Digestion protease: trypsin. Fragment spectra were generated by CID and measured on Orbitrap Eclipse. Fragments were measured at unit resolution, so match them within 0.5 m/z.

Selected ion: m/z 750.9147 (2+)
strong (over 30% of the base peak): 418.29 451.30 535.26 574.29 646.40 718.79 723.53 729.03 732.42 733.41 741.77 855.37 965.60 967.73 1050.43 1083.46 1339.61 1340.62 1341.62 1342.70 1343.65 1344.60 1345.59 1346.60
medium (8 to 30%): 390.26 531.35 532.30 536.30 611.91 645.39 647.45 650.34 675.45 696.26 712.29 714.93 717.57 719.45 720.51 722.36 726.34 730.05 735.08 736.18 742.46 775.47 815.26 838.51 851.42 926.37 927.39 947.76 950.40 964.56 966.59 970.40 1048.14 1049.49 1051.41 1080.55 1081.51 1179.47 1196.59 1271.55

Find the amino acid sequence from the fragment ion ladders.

The neutral mass calculated from the precursor m/z 750.9147 and charge 2+ is 1499.815 Da.

y series, C-terminal residue first, counted from water plus a proton (19.018):
y1 451.30: +432.28 = K(+304.21)
y3 726.34: +275.04 = possibly C(+57.02) + D, or F + Q, or M(+15.99) + Q (order not shown)
y4 855.37: +129.03 = E
y5 970.40: +115.03 = D
y6 1083.46: +113.06 = L/I
From: last y ion; to: whole peptide (MH+); difference: 417.36 = L/I with the terminal +304.21

The b ions, taken from the N-terminus, build up from a proton (1.007):
b1 418.29: +417.28 = L/I with the terminal +304.21
b2 531.35: +113.06 = L/I
b3 646.40: +115.05 = D
b4 775.47: +129.07 = E
b6 1050.43: +274.96 = possibly C(+57.02) + D, or F + Q, or M(+15.99) + Q (order not shown)
(MH+ - H2O) less the final b ion: 432.38 = K(+304.21)

Sequence with mass gaps: (+304.21)-LLDE[274.96 Da]K(+304.21). I and L are not distinguished.

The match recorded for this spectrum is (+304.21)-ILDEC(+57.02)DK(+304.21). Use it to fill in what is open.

274.96 Da is C(+57.02)D, whose residues add up to 275.058.
Total: 1499.815 Da calculated, 1499.815 Da from the precursor.

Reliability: strong
What each peak is: 390.26 [a1], 418.29 [b1], 451.30 [y1], 531.35 [b2], 646.40 [b3], 647.45 [b3 13C], 726.34 [y3], 741.77 [parent-H2O^2], 775.47 [b4], 855.37 [y4], 970.40 [y5], 1050.43 [b6], 1051.41 [b6 13C], 1083.46 [y6]